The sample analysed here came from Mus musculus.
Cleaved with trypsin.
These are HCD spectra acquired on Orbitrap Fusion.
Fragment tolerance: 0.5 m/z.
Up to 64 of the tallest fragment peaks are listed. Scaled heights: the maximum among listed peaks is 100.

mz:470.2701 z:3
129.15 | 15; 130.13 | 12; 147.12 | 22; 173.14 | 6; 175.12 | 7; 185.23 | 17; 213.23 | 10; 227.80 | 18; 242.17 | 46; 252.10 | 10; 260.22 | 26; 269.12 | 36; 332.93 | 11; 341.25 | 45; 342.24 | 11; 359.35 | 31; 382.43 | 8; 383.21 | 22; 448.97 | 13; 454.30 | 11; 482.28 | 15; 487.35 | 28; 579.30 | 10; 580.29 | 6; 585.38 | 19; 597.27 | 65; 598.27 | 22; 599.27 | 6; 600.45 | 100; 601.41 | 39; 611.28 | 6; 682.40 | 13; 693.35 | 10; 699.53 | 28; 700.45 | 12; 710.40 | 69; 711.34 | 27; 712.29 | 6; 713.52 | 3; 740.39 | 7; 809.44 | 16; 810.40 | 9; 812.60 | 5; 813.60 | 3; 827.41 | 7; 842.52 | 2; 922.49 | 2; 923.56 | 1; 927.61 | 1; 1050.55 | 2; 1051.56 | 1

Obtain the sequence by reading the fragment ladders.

With m/z 470.2701 and charge 3+, the precursor has a neutral mass of 1407.788 Da.

Beginning at water plus a proton (19.018), read the y ions from the C-terminus:
y1 147.12: +128.10 = K/Q
y2 260.22: +113.10 = L/I
y3 359.35: +99.13 = V
y4 487.35: +128.00 = K/Q
y5 600.45: +113.10 = L/I
y6 699.53: +99.08 = V
y7 812.60: +113.07 = L/I
y8 927.61: +115.01 = D
Mass difference, last y ion to MH+: 481.19 = an open gap

b series, read from the N-terminus, beginning at a proton (1.007):
b2 269.12: +268.11 = a gap (could be H + M, in either order)
b3 383.21: +114.09 = N
b4 482.28: +99.07 = V
b5 597.27: +114.99 = D
b6 710.40: +113.13 = L/I
b7 809.44: +99.04 = V
b8 922.49: +113.05 = L/I
b9 1050.55: +128.06 = K/Q
The last b ion falls 340.24 short of MH+ minus water, which corresponds to an open gap

The steps fix {268.11}NVDLVL(K/Q)VL(K/Q), where a mass stands for residues that they leave open. Any L could be I.

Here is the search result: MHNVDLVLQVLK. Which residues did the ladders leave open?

The gap of 268.11 is MH, calculated 268.099.
Peptide mass: 1407.791 Da (calculated).

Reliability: very high
Peak annotations:
y1+	147.12
y2+	260.22
y3+	359.35
y4+	487.35
y5+	600.45
y6+	699.53
y7+	812.60
y8+	927.61
b2+	269.12
b3+	383.21
b4+	482.28
b5+	597.27
b6+	710.40
b7+	809.44
b8+	922.49
b9+	1050.55
y1-H2O+	129.15
y3-H2O+	341.25
b5-H2O+	579.30
b6-NH3+	693.35
a4+	454.30
a6+ or y6-NH3+	682.40
b5+ 13C	598.27
y5+ 13C	601.41
y6+ 13C	700.45
b6+ 13C	711.34
b7+ 13C	810.40
y7+ 13C	813.60
b8+ 13C	923.56